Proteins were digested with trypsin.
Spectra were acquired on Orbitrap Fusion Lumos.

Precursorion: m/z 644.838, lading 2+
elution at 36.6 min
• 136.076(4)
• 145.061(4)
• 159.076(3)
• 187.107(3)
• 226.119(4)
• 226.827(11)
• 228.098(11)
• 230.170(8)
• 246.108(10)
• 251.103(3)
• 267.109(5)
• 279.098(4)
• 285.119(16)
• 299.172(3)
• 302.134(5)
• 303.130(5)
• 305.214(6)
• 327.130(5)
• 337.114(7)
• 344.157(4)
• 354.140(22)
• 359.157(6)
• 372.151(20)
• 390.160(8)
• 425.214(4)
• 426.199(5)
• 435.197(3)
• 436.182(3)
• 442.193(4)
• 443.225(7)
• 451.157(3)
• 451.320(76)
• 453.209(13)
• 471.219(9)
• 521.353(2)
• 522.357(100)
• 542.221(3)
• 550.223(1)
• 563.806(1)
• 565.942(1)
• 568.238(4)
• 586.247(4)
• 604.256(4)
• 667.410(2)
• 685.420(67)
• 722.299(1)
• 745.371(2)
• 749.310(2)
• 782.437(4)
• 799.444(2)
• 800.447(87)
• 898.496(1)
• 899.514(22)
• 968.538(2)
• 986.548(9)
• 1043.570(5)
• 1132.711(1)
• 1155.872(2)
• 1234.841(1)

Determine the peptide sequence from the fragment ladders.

The uncharged mass of the precursor at m/z 644.838 (2+) is 1287.661 Da.

y ladder (C-terminus first), start = water + proton (19.018):
y1 451.320: +432.302 = K(+304.21)
y2 522.357: +71.037 = A
y3 685.420: +163.063 = Y
y4 800.447: +115.027 = D
y5 899.514: +99.067 = V
y6 986.548: +87.034 = S
y7 1043.570: +57.022 = G
MH+ exceeds the last y ion by 245.10, corresponding to possibly M + N

b ladder, read from the N-terminal end, beginning with a proton (1.007):
b2 145.061: +144.054 = possibly G + S
b3 246.108: +101.047 = T
b4 303.130: +57.022 = G
b5 390.160: +87.030 = S
b7 604.256: +214.096 = possibly D + V
What remains between the final b ion and the whole peptide (MH+, less water)? 666.40 = a stretch that the mass alone does not identify

Together the steps give {144.054}TGSVDYAK[+304.2071], with each open stretch written as its mass.

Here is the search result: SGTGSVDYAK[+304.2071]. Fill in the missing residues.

144.054: SG, 144.053 by calculation
The whole peptide comes to 1287.663 Da, against 1287.661 measured.

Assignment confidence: 99%
Fragment matches: {"136.08": "Imm-Y", "145.06": "b2", "159.08": "int. GT", "187.11": "int. SV", "228.10": "b3-H2O", "246.11": "b3", "251.10": "int. DY-CO", "279.10": "int. DY", "285.12": "b4-H2O", "302.13": "int. SVD", "303.13": "b4", "305.21": "tag ion", "359.16": "int. GSVD", "372.15": "b5-H2O", "390.16": "b5", "451.32": "y1", "471.22": "b6-H2O", "522.36": "y2", "563.81": "y8-H2O^2", "586.25": "b7-H2O", "604.26": "b7", "667.41": "y3-H2O", "685.42": "y3", "749.31": "b8-H2O", "782.44": "y4-H2O", "800.45": "y4", "899.51": "y5", "968.54": "y6-H2O", "986.55": "y6", "1043.57": "y7"}